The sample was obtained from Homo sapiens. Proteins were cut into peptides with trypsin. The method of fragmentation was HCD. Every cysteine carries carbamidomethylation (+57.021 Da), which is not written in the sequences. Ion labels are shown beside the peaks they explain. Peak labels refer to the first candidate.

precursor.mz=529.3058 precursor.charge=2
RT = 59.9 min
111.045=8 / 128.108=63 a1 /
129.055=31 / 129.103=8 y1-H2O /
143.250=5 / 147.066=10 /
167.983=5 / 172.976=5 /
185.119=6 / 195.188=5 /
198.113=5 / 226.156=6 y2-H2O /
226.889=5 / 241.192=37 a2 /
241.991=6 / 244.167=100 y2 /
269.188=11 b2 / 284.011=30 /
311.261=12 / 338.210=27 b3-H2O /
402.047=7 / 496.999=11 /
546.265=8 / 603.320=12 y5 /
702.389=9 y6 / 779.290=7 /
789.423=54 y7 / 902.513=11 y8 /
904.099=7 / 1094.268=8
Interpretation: (ac)-LLSVLMDPK (99%)
Precursor error: +7.7 ppm
Intensity explained: 65%
Taxon: Homo sapiens
Measured neutral mass: 1056.597 Da